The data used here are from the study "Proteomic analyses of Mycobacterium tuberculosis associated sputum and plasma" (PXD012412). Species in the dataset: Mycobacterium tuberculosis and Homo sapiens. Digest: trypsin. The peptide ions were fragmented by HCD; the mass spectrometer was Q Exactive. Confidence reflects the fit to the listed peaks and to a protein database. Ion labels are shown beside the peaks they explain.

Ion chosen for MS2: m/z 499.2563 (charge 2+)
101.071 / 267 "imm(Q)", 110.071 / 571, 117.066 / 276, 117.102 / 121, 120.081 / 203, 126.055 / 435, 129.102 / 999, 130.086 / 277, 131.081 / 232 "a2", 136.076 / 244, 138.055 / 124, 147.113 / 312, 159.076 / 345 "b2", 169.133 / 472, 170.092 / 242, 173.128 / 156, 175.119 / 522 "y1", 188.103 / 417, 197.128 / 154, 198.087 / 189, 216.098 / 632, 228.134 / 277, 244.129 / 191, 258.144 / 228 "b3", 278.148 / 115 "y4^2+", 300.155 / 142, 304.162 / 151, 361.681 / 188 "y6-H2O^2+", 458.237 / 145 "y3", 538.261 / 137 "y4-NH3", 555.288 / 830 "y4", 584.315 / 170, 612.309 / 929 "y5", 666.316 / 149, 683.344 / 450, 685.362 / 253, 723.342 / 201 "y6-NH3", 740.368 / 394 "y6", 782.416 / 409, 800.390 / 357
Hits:
- SAVQGPPE(+57.02)R 0.70
Observed mass: 996.498 Da